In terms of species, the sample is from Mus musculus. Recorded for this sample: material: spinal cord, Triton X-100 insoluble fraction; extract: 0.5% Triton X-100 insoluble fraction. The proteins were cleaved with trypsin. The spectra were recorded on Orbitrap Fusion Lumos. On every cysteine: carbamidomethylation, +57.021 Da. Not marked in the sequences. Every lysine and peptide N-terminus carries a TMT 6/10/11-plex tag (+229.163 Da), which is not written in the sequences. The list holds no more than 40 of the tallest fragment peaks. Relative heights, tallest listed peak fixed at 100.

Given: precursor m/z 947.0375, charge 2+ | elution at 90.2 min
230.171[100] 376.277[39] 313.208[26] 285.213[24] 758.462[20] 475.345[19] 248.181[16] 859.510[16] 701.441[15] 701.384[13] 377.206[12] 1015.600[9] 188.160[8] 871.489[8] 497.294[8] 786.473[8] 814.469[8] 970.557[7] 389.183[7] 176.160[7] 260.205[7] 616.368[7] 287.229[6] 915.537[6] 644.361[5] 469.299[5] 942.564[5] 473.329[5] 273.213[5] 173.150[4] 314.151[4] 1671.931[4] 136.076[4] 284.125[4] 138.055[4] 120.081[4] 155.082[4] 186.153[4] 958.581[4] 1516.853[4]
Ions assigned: 376.277 = y1; 475.345 = y2; 701.441 = y4; 758.462 = y5; 859.510 = y6; 958.581 = y7; 1015.600 = y8; 1516.853 = y13; 377.206 = b1; 497.294 = b3-CH4SO; 644.361 = b4-CH4SO; 701.384 = b5-CH4SO; 814.469 = b6-CH4SO; 871.489 = b7-CH4SO; 970.557 = b8-CH4SO; 284.125 = int GPE; 389.183 = int PSFG; 120.081 = imm(F); 230.171 = intact tag
Peptide: M[+15.9949]PSFGIGVTGPEVK
Posterior probability: 0.99
Chemical formula: C80[13C]8H143N17[15N]2O24S; Monoisotopic mass: 1892.0483 Da; Share of listed intensity explained: 65%; Backbone bonds with an ion: 8 of 13; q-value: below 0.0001; Source protein: Periaxin (Prx, A0A5F8MQ58); Position in protein: 557-570; Protein's organism: Mus musculus; Order not fixed by the main ion series: P2-I6, P11-E12